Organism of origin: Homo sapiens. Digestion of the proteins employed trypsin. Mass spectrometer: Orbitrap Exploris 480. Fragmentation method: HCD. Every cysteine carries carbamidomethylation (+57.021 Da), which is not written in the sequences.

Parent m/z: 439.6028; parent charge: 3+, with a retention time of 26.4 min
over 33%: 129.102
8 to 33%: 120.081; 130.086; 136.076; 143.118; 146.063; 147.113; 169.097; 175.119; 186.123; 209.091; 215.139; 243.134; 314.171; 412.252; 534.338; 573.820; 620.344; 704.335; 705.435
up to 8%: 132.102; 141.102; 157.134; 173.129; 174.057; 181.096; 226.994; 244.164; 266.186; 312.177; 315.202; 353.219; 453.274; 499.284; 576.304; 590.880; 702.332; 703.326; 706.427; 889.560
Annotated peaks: 129.102 = y1-18 | 130.086 = y1-17 | 141.102 = b3-18(2+) | 147.113 = y1 | 169.097 = b2-17 | 186.123 = b2 | 314.171 = int. LEA | 315.202 = y3 | 353.219 = y7(2+) | 412.252 = y4 | 453.274 = b9(2+) | 499.284 = b5 | 705.435 = y7 | 889.560 = y9
Sequence: GKLEAIIT(-h2o)PPPAK (85%)
Molecular formula: C62H105N15O16
Theoretical neutral mass: 1315.7864 Da
Explained intensity: 49%
Backbone bonds with an ion: 7 of 12
Neutral mass: 1315.787 Da
Order taken from the database: G1-K2, L3-E4, I7-P9, P11-A12